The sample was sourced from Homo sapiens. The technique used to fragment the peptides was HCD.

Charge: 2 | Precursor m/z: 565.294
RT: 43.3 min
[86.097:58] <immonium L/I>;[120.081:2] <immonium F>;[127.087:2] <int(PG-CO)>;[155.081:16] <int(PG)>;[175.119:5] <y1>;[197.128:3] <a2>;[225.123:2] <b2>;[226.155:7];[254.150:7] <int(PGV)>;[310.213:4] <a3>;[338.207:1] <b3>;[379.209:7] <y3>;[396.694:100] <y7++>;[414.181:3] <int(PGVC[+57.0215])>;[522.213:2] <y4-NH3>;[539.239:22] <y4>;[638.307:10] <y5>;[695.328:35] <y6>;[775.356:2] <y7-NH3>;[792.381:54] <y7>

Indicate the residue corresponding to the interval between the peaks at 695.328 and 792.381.
The match is proline (P): gap 97.053, residue mass 97.053.

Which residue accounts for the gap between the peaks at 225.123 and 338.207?
The two peaks differ by 113.084; this matches leucine or isoleucine (L/I), residue mass 113.084.

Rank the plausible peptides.
[-17.0265]-QLIPGVC[+57.0215]GFR (prob. 99%)

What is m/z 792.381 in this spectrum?
For m/z 792.381, the assignment is y7: the last 7 residues (PGVCGFR), charge 1+.

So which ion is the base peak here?
The peak at m/z 396.694 belongs to y7++, i.e. the last 7 residues (PGVCGFR), charge 2+.